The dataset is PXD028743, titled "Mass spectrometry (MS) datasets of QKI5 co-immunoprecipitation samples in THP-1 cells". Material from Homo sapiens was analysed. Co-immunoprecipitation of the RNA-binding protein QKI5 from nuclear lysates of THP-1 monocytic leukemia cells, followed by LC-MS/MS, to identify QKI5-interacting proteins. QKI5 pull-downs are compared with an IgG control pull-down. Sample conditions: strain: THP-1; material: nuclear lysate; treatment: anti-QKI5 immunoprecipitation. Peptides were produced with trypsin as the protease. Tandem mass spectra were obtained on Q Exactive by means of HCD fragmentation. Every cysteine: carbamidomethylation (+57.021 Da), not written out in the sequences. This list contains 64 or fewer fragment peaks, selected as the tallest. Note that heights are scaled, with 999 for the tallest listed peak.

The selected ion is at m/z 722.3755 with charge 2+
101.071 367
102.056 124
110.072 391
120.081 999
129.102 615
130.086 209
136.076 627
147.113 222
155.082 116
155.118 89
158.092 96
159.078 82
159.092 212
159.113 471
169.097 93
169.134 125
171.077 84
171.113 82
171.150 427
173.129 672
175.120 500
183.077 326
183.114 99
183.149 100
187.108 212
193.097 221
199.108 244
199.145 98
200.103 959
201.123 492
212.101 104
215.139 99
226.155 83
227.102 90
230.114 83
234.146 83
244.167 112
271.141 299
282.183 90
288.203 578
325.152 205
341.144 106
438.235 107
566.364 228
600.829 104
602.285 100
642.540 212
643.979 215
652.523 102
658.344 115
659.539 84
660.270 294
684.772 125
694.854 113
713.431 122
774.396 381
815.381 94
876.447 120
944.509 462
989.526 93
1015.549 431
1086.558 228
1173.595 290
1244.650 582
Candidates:
  AQASAAGILEEDLR - 99%
Elemental formula: C60H102N18O23 | Precursor error: -0.1 ppm | Explained intensity: 36% | Cleavages seen: 7 of 13 | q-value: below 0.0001 | Protein: Centrosome-associated protein CEP250 (CEP250, Q9BV73) | Residues whose order the peaks leave open: A1-Q2, S4-A5, G7-I8, L9-D12
Fragment assignments:
| m/z | ion |
|---|---|
| 200.103 | b2 |
| 1244.650 | y12 |
| 288.203 | y2 |
| 175.120 | y1 |
| 944.509 | y8 |
| 1015.549 | y9 |
| 774.396 | y6 |
| 101.071 | Q immonium |
| 183.077 | b2-NH3 |
| 271.141 | b3 |
| 1173.595 | y11 |
| 102.056 | E immonium |
| 341.144 | b4-NH3 |
| 212.101 | internal ASA-H2O |
| 158.092 | y1-NH3 |
| 230.114 | internal ASA |